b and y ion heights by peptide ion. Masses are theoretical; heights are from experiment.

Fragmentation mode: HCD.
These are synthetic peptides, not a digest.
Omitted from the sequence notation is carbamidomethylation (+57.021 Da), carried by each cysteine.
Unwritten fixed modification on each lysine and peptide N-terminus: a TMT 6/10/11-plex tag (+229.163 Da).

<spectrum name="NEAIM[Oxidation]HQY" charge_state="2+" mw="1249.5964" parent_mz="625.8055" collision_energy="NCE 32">
<peaks>
  <ion mz="182.081" intensity="4" annotation="y1"/>
  <ion mz="310.140" intensity="21" annotation="y2"/>
  <ion mz="344.213" intensity="4" annotation="b1"/>
  <ion mz="447.199" intensity="33" annotation="y3"/>
  <ion mz="471.239" intensity="42" annotation="b6++"/>
  <ion mz="473.256" intensity="18" annotation="b2"/>
  <ion mz="535.269" intensity="96" annotation="b7++"/>
  <ion mz="544.293" intensity="62" annotation="b3"/>
  <ion mz="657.377" intensity="100" annotation="b4"/>
  <ion mz="778.355" intensity="2" annotation="y6"/>
  <ion mz="804.412" intensity="99" annotation="b5"/>
  <ion mz="941.471" intensity="32" annotation="b6"/>
</peaks>
</spectrum>

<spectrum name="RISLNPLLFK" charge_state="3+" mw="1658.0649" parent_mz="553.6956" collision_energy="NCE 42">
<peaks>
  <ion mz="193.639" intensity="4" annotation="b1++"/>
  <ion mz="250.181" intensity="1" annotation="b2++"/>
  <ion mz="293.697" intensity="10" annotation="b3++"/>
  <ion mz="350.239" intensity="6" annotation="b4++"/>
  <ion mz="376.276" intensity="51" annotation="y1"/>
  <ion mz="386.271" intensity="6" annotation="b1"/>
  <ion mz="407.261" intensity="84" annotation="b5++"/>
  <ion mz="455.787" intensity="100" annotation="b6++"/>
  <ion mz="512.329" intensity="24" annotation="b7++"/>
  <ion mz="523.344" intensity="88" annotation="y2"/>
  <ion mz="568.871" intensity="7" annotation="b8++"/>
  <ion mz="586.387" intensity="4" annotation="b3"/>
  <ion mz="636.428" intensity="70" annotation="y3"/>
  <ion mz="699.471" intensity="9" annotation="b4"/>
  <ion mz="749.512" intensity="13" annotation="y4"/>
  <ion mz="813.514" intensity="47" annotation="b5"/>
  <ion mz="846.565" intensity="10" annotation="y5"/>
  <ion mz="1023.651" intensity="4" annotation="b7"/>
  <ion mz="1136.735" intensity="2" annotation="b8"/>
</peaks>
</spectrum>

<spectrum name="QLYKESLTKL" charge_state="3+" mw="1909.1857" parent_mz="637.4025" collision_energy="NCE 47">
<peaks>
  <ion mz="132.102" intensity="1" annotation="y1"/>
  <ion mz="358.229" intensity="100" annotation="b1"/>
  <ion mz="471.313" intensity="36" annotation="b2"/>
  <ion mz="489.360" intensity="16" annotation="y2"/>
  <ion mz="496.321" intensity="5" annotation="b4++"/>
  <ion mz="560.842" intensity="9" annotation="b5++"/>
  <ion mz="590.407" intensity="17" annotation="y3"/>
  <ion mz="604.358" intensity="10" annotation="b6++"/>
  <ion mz="634.376" intensity="18" annotation="b3"/>
  <ion mz="638.916" intensity="2" annotation="y7++"/>
  <ion mz="660.900" intensity="3" annotation="b7++"/>
  <ion mz="703.492" intensity="6" annotation="y4"/>
  <ion mz="711.424" intensity="3" annotation="b8++"/>
  <ion mz="720.447" intensity="3" annotation="y8++"/>
  <ion mz="776.989" intensity="2" annotation="y9++"/>
  <ion mz="790.524" intensity="10" annotation="y5"/>
  <ion mz="919.566" intensity="7" annotation="y6"/>
  <ion mz="991.634" intensity="2" annotation="b4"/>
  <ion mz="1120.677" intensity="4" annotation="b5"/>
  <ion mz="1207.709" intensity="1" annotation="b6"/>
</peaks>
</spectrum>

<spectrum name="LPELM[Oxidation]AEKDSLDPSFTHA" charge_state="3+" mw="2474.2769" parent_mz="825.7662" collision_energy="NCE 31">
<peaks>
  <ion mz="227.114" intensity="59" annotation="y2"/>
  <ion mz="328.162" intensity="23" annotation="y3"/>
  <ion mz="343.254" intensity="52" annotation="b1"/>
  <ion mz="475.230" intensity="5" annotation="y4"/>
  <ion mz="562.262" intensity="2" annotation="y5"/>
  <ion mz="569.350" intensity="7" annotation="b3"/>
  <ion mz="659.315" intensity="77" annotation="y6"/>
  <ion mz="682.434" intensity="5" annotation="b4"/>
  <ion mz="693.907" intensity="4" annotation="b8++"/>
  <ion mz="723.875" intensity="2" annotation="y11++"/>
  <ion mz="751.420" intensity="14" annotation="b9++"/>
  <ion mz="774.342" intensity="2" annotation="y7"/>
  <ion mz="794.936" intensity="5" annotation="b10++"/>
  <ion mz="823.915" intensity="2" annotation="y13++"/>
  <ion mz="829.469" intensity="2" annotation="b5"/>
  <ion mz="851.479" intensity="10" annotation="b11++"/>
  <ion mz="900.506" intensity="6" annotation="b6"/>
  <ion mz="908.992" intensity="100" annotation="b12++"/>
  <ion mz="953.975" intensity="2" annotation="y15++"/>
  <ion mz="957.518" intensity="1" annotation="b13++"/>
  <ion mz="974.458" intensity="3" annotation="y9"/>
  <ion mz="1001.034" intensity="8" annotation="b14++"/>
  <ion mz="1029.549" intensity="2" annotation="b7"/>
  <ion mz="1067.022" intensity="6" annotation="y17++"/>
  <ion mz="1074.569" intensity="8" annotation="b15++"/>
  <ion mz="1125.092" intensity="14" annotation="b16++"/>
</peaks>
</spectrum>

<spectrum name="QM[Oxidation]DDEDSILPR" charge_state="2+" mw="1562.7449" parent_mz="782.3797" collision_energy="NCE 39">
<peaks>
  <ion mz="175.119" intensity="24" annotation="y1"/>
  <ion mz="272.172" intensity="49" annotation="y2"/>
  <ion mz="358.229" intensity="46" annotation="b1"/>
  <ion mz="385.256" intensity="11" annotation="y3"/>
  <ion mz="498.340" intensity="7" annotation="y4"/>
  <ion mz="505.264" intensity="2" annotation="b2"/>
  <ion mz="585.372" intensity="100" annotation="y5"/>
  <ion mz="620.291" intensity="4" annotation="b3"/>
  <ion mz="700.399" intensity="11" annotation="y6"/>
  <ion mz="735.318" intensity="4" annotation="b4"/>
  <ion mz="829.441" intensity="23" annotation="y7"/>
  <ion mz="864.361" intensity="2" annotation="b5"/>
  <ion mz="944.468" intensity="17" annotation="y8"/>
  <ion mz="979.388" intensity="5" annotation="b6"/>
  <ion mz="1059.495" intensity="7" annotation="y9"/>
  <ion mz="1066.420" intensity="5" annotation="b7"/>
  <ion mz="1179.504" intensity="2" annotation="b8"/>
  <ion mz="1292.588" intensity="1" annotation="b9"/>
</peaks>
</spectrum>

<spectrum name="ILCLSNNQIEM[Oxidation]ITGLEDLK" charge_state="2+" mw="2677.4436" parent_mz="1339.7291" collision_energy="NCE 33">
<peaks>
  <ion mz="343.254" intensity="41" annotation="b1"/>
  <ion mz="376.276" intensity="46" annotation="y1"/>
  <ion mz="456.338" intensity="32" annotation="b2"/>
  <ion mz="489.360" intensity="100" annotation="y2"/>
  <ion mz="604.387" intensity="30" annotation="y3"/>
  <ion mz="616.369" intensity="35" annotation="b3"/>
  <ion mz="729.453" intensity="30" annotation="b4"/>
  <ion mz="733.429" intensity="22" annotation="y4"/>
  <ion mz="816.485" intensity="19" annotation="b5"/>
  <ion mz="846.513" intensity="8" annotation="y5"/>
  <ion mz="903.535" intensity="41" annotation="y6"/>
  <ion mz="930.528" intensity="19" annotation="b6"/>
  <ion mz="1004.583" intensity="43" annotation="y7"/>
  <ion mz="1044.571" intensity="14" annotation="b7"/>
  <ion mz="1117.667" intensity="14" annotation="y8"/>
  <ion mz="1168.606" intensity="5" annotation="y18++"/>
  <ion mz="1172.630" intensity="27" annotation="b8"/>
  <ion mz="1264.702" intensity="8" annotation="y9"/>
  <ion mz="1285.714" intensity="24" annotation="b9"/>
  <ion mz="1393.745" intensity="8" annotation="y10"/>
  <ion mz="1414.756" intensity="11" annotation="b10"/>
  <ion mz="1506.829" intensity="3" annotation="y11"/>
  <ion mz="1561.792" intensity="3" annotation="b11"/>
  <ion mz="1674.876" intensity="3" annotation="b12"/>
</peaks>
</spectrum>

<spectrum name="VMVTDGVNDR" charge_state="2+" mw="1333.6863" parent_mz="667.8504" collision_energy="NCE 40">
<peaks>
  <ion mz="175.119" intensity="66" annotation="y1"/>
  <ion mz="290.146" intensity="5" annotation="y2"/>
  <ion mz="329.239" intensity="39" annotation="b1"/>
  <ion mz="404.189" intensity="4" annotation="y3"/>
  <ion mz="460.279" intensity="37" annotation="b2"/>
  <ion mz="503.257" intensity="2" annotation="y4"/>
  <ion mz="559.348" intensity="21" annotation="b3"/>
  <ion mz="560.279" intensity="100" annotation="y5"/>
  <ion mz="660.395" intensity="7" annotation="b4"/>
  <ion mz="675.306" intensity="4" annotation="y6"/>
  <ion mz="775.422" intensity="27" annotation="b5"/>
  <ion mz="832.444" intensity="20" annotation="b6"/>
  <ion mz="875.422" intensity="6" annotation="y8"/>
  <ion mz="931.512" intensity="4" annotation="b7"/>
  <ion mz="1006.462" intensity="14" annotation="y9"/>
  <ion mz="1045.555" intensity="2" annotation="b8"/>
  <ion mz="1160.582" intensity="5" annotation="b9"/>
</peaks>
</spectrum>

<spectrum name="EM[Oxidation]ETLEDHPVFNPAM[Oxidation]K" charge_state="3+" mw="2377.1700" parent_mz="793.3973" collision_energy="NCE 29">
<peaks>
  <ion mz="346.204" intensity="10" annotation="y4++"/>
  <ion mz="359.213" intensity="2" annotation="b1"/>
  <ion mz="376.276" intensity="13" annotation="y1"/>
  <ion mz="403.226" intensity="3" annotation="y5++"/>
  <ion mz="476.760" intensity="3" annotation="y6++"/>
  <ion mz="523.311" intensity="9" annotation="y2"/>
  <ion mz="574.820" intensity="66" annotation="y8++"/>
  <ion mz="594.348" intensity="7" annotation="y3"/>
  <ion mz="615.779" intensity="66" annotation="b8++"/>
  <ion mz="643.350" intensity="15" annotation="y9++"/>
  <ion mz="664.306" intensity="19" annotation="b9++"/>
  <ion mz="691.401" intensity="71" annotation="y4"/>
  <ion mz="700.863" intensity="13" annotation="y10++"/>
  <ion mz="713.840" intensity="67" annotation="b10++"/>
  <ion mz="736.339" intensity="3" annotation="b4"/>
  <ion mz="787.374" intensity="100" annotation="b11++"/>
  <ion mz="805.444" intensity="37" annotation="y5"/>
  <ion mz="821.927" intensity="3" annotation="y12++"/>
  <ion mz="844.395" intensity="79" annotation="b12++"/>
  <ion mz="849.423" intensity="2" annotation="b5"/>
  <ion mz="872.451" intensity="3" annotation="y13++"/>
  <ion mz="892.922" intensity="3" annotation="b13++"/>
  <ion mz="928.440" intensity="6" annotation="b14++"/>
  <ion mz="952.512" intensity="38" annotation="y6"/>
  <ion mz="978.465" intensity="15" annotation="b6"/>
  <ion mz="1051.581" intensity="9" annotation="y7"/>
  <ion mz="1093.492" intensity="40" annotation="b7"/>
  <ion mz="1148.634" intensity="39" annotation="y8"/>
  <ion mz="1230.551" intensity="44" annotation="b8"/>
</peaks>
</spectrum>

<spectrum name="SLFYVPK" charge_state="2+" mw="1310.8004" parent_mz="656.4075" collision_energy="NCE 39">
<peaks>
  <ion mz="317.202" intensity="25" annotation="b1"/>
  <ion mz="376.276" intensity="11" annotation="y1"/>
  <ion mz="430.286" intensity="21" annotation="b2"/>
  <ion mz="473.328" intensity="100" annotation="y2"/>
  <ion mz="572.397" intensity="12" annotation="y3"/>
  <ion mz="577.355" intensity="32" annotation="b3"/>
  <ion mz="735.460" intensity="7" annotation="y4"/>
  <ion mz="740.418" intensity="38" annotation="b4"/>
  <ion mz="839.486" intensity="26" annotation="b5"/>
  <ion mz="882.529" intensity="6" annotation="y5"/>
  <ion mz="995.613" intensity="2" annotation="y6"/>
</peaks>
</spectrum>

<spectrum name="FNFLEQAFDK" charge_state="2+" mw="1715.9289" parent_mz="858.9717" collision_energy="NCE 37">
<peaks>
  <ion mz="376.276" intensity="100" annotation="y1"/>
  <ion mz="377.239" intensity="31" annotation="b1"/>
  <ion mz="491.282" intensity="53" annotation="b2"/>
  <ion mz="638.350" intensity="66" annotation="b3"/>
  <ion mz="709.408" intensity="28" annotation="y4"/>
  <ion mz="751.434" intensity="34" annotation="b4"/>
  <ion mz="837.467" intensity="23" annotation="y5"/>
  <ion mz="880.477" intensity="46" annotation="b5"/>
  <ion mz="966.509" intensity="29" annotation="y6"/>
  <ion mz="1008.535" intensity="33" annotation="b6"/>
  <ion mz="1079.593" intensity="41" annotation="y7"/>
  <ion mz="1226.662" intensity="18" annotation="y8"/>
  <ion mz="1340.705" intensity="15" annotation="y9"/>
  <ion mz="1341.668" intensity="30" annotation="b9"/>
</peaks>
</spectrum>

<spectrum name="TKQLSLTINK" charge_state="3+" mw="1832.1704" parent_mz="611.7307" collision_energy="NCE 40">
<peaks>
  <ion mz="331.218" intensity="12" annotation="b1"/>
  <ion mz="344.742" intensity="21" annotation="b2++"/>
  <ion mz="376.276" intensity="41" annotation="y1"/>
  <ion mz="408.771" intensity="65" annotation="b3++"/>
  <ion mz="409.271" intensity="19" annotation="y5++"/>
  <ion mz="465.313" intensity="55" annotation="b4++"/>
  <ion mz="490.319" intensity="90" annotation="y2"/>
  <ion mz="508.829" intensity="100" annotation="b5++"/>
  <ion mz="509.329" intensity="40" annotation="y7++"/>
  <ion mz="565.371" intensity="45" annotation="b6++"/>
  <ion mz="603.403" intensity="47" annotation="y3"/>
  <ion mz="615.895" intensity="49" annotation="b7++"/>
  <ion mz="672.437" intensity="6" annotation="b8++"/>
  <ion mz="688.476" intensity="8" annotation="b2"/>
  <ion mz="704.450" intensity="61" annotation="y4"/>
  <ion mz="729.458" intensity="8" annotation="b9++"/>
  <ion mz="751.987" intensity="8" annotation="y9++"/>
  <ion mz="816.534" intensity="23" annotation="b3"/>
  <ion mz="817.534" intensity="28" annotation="y5"/>
  <ion mz="904.567" intensity="35" annotation="y6"/>
  <ion mz="929.618" intensity="10" annotation="b4"/>
  <ion mz="1016.650" intensity="17" annotation="b5"/>
  <ion mz="1017.651" intensity="20" annotation="y7"/>
  <ion mz="1129.734" intensity="11" annotation="b6"/>
  <ion mz="1145.709" intensity="7" annotation="y8"/>
  <ion mz="1230.782" intensity="11" annotation="b7"/>
  <ion mz="1343.866" intensity="2" annotation="b8"/>
  <ion mz="1457.909" intensity="3" annotation="b9"/>
</peaks>
</spectrum>

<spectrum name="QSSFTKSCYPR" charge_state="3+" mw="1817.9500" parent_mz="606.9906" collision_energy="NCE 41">
<peaks>
  <ion mz="120.081" intensity="48" annotation="F immonium"/>
  <ion mz="175.119" intensity="100" annotation="y1"/>
  <ion mz="272.172" intensity="64" annotation="y2"/>
  <ion mz="358.229" intensity="80" annotation="b1"/>
  <ion mz="435.235" intensity="28" annotation="y3"/>
  <ion mz="445.261" intensity="36" annotation="b2"/>
  <ion mz="520.281" intensity="12" annotation="y6++"/>
  <ion mz="532.293" intensity="64" annotation="b3"/>
  <ion mz="569.337" intensity="52" annotation="b6++"/>
  <ion mz="570.805" intensity="12" annotation="y7++"/>
  <ion mz="595.266" intensity="16" annotation="y4"/>
  <ion mz="612.853" intensity="52" annotation="b7++"/>
  <ion mz="644.339" intensity="8" annotation="y8++"/>
  <ion mz="679.361" intensity="92" annotation="b4"/>
  <ion mz="682.298" intensity="40" annotation="y5"/>
  <ion mz="687.856" intensity="24" annotation="y9++"/>
  <ion mz="692.868" intensity="64" annotation="b8++"/>
  <ion mz="731.372" intensity="64" annotation="y10++"/>
  <ion mz="774.400" intensity="20" annotation="b9++"/>
  <ion mz="780.409" intensity="32" annotation="b5"/>
  <ion mz="822.926" intensity="40" annotation="b10++"/>
  <ion mz="1039.556" intensity="16" annotation="y6"/>
  <ion mz="1140.603" intensity="16" annotation="y7"/>
  <ion mz="1374.704" intensity="8" annotation="y9"/>
  <ion mz="1461.736" intensity="24" annotation="y10"/>
</peaks>
</spectrum>